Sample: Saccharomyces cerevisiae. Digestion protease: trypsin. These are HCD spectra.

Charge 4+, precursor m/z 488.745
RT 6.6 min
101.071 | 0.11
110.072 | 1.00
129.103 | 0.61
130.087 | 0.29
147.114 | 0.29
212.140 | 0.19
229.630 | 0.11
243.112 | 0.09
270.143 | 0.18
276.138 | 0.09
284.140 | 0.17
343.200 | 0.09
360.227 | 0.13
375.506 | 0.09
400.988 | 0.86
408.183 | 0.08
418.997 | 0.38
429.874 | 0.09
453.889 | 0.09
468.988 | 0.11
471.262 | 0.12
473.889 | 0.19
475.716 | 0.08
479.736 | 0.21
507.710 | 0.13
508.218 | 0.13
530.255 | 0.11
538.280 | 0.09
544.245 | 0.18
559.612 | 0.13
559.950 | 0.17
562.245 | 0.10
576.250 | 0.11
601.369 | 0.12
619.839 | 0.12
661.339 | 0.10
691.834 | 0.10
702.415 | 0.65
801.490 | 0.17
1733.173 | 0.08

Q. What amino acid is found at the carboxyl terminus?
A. Lysine, written K.

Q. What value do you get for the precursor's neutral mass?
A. 1950.951 Da, i.e. (m/z − 1.00728) × 4.

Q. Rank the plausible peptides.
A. KM[Oxidation]PGHM[Oxidation]GNEHVTIQNVK
Match confidence: firm

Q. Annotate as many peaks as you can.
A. 101.071 Q immonium, 110.072 H immonium, 129.103 y1-H2O+, 130.087 y1-NH3+, 147.114 y1+, 212.140 b2-CH4SO+, 243.112 internal QN, 276.138 b2+, 284.140 b5++, 343.200 y3-NH3+, 360.227 y3+, 471.262 y4-NH3+, 507.710 b9++, 559.612 y15+++, 559.950 y15+++ isotope, 576.250 b10++, 601.369 y5+, 619.839 y11++, 702.415 y6+, 801.490 y7+

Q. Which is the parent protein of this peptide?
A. Large ribosomal subunit protein uL3m (MRPL9, P31334), residues 219 to 235.

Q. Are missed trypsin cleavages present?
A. The number of missed sites is 1: after K1.

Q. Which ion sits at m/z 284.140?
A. Peak m/z 284.140 -> b5++: the first 5 residues (KMPGH), charge 2+.